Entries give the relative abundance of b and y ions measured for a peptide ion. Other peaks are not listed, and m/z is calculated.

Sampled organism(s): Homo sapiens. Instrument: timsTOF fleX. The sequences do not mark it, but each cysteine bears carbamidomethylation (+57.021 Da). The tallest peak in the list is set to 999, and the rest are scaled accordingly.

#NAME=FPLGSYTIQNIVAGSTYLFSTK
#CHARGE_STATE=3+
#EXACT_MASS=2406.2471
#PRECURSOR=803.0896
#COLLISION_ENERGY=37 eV
Mass;Intensity;Ion
482.261;27;y4
595.345;63;y5
758.408;29;y6
766.377;325;b7
821.446;32;y15^2+
859.456;102;y7
879.461;114;b8
946.488;233;y8
953.501;85;y17^2+
1003.509;999;y9
1007.520;184;b9
1074.547;167;y10
1121.563;56;b10
1173.615;85;y11
1234.647;104;b11

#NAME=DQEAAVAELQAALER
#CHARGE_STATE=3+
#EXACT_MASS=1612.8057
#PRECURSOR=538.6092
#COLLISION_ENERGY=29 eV
Mass;Intensity;Ion
685.867;755;y13^2+
814.358;621;b8
929.505;888;y8
1000.542;999;y9
1099.611;511;y10

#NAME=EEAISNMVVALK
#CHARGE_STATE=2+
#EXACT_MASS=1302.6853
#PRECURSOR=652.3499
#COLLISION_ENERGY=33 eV
Mass;Intensity;Ion
644.289;159;b6
775.329;324;b7
861.486;79;y8
874.398;344;b8
973.466;225;b9
974.570;66;y9
1045.607;999;y10